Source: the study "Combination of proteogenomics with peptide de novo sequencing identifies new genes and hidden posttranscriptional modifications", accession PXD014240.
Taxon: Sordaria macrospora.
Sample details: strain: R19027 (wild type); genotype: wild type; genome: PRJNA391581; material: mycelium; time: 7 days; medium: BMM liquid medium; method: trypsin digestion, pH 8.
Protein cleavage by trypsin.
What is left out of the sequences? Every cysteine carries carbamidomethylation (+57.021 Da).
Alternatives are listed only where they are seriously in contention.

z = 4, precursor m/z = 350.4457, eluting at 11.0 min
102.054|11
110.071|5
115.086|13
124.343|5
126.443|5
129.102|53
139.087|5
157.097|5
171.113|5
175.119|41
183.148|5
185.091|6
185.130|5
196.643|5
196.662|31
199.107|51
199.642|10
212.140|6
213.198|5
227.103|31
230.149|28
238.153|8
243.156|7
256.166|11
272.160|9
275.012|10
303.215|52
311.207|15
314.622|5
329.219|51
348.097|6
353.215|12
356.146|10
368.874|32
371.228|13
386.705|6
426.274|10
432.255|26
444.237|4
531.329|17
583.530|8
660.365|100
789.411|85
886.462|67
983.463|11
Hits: {"TKVPSPEEVEKR": "98%"}
Calculated mass: 1397.7514 Da
Precursor mass error: +1.6 ppm
Explained intensity: 68%
Backbone bonds with an ion: 10 of 11
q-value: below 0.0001
Protein match: DNA-directed RNA polymerases I and III subunit RPAC1 (SMACR_05823, A0A8S8ZGF9)
Species: Sordaria macrospora
Measured neutral mass: 1397.754 Da
Residues the ladder does not order: T1-K2
Matched peaks:
102.054|11 immonium E
110.071|5 none
115.086|13 none
124.343|5 none
126.443|5 none
129.102|53 none
139.087|5 none
157.097|5 internal PS-CO
171.113|5 none
175.119|41 y1
183.148|5 none
185.091|6 internal PS
185.130|5 none
196.643|5 none
196.662|31 none
199.107|51 internal PE-CO
199.642|10 none
212.140|6 b2-H2O
213.198|5 none
227.103|31 internal PE
230.149|28 b2
238.153|8 none
243.156|7 none
256.166|11 none
272.160|9 none
275.012|10 none
303.215|52 y2
311.207|15 b3-H2O
314.622|5 none
329.219|51 b3
348.097|6 none
353.215|12 none
356.146|10 internal PEE
368.874|32 none
371.228|13 none
386.705|6 none
426.274|10 b4
432.255|26 y3
444.237|4 none
531.329|17 y4
583.530|8 none
660.365|100 y5
789.411|85 y6
886.462|67 y7
983.463|11 none